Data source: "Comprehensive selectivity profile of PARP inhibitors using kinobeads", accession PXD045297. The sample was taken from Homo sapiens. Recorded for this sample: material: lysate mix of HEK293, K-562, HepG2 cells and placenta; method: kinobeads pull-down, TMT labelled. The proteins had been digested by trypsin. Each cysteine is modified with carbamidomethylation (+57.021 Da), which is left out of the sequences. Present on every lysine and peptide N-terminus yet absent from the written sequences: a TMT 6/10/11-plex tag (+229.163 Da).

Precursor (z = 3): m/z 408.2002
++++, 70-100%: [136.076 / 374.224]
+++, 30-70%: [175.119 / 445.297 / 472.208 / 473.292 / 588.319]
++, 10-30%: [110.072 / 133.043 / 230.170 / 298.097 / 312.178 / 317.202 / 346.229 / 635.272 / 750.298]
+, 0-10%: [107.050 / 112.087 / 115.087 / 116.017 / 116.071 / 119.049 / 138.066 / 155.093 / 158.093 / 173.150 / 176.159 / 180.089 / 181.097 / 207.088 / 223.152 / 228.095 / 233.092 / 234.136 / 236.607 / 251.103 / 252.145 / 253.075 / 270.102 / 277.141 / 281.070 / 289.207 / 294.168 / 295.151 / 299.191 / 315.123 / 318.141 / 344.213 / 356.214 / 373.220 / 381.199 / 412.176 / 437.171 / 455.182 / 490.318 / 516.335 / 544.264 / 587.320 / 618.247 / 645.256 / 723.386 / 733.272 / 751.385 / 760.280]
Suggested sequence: SGVDYCHR 99%
Formula: C48[13C]4H80N15[15N]O16S | Theoretical neutral mass: 1221.5763 Da | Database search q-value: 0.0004 | Organism: Homo sapiens | Measured neutral mass: 1221.579 Da | Termini: one end was not made by the enzyme | Order not shown by the fragments: none
What each peak is: 136.08 imm. Y, 374.22 b2, 588.32 b4, 175.12 y1, 472.21 y3, 445.30 a3, 473.29 b3, 110.07 imm. H, 312.18 y2, 317.20 b1, 635.27 y4, 346.23 a2, 230.17 whole tag, 298.10 internal CH, 133.04 imm. C(cam), 750.30 y5, 295.15 y2-NH3, 455.18 y3-NH3, 158.09 y1-NH3, 289.21 a1, 112.09 imm. R-NH3, 294.17 y2-H2O, 356.21 b2-H2O, 236.61 y3++, 228.10 y3-NH3++, 270.10 internal CH-CO, 318.14 y4++, 751.39 b5, 723.39 a5, 618.25 y4-NH3, 733.27 y5-NH3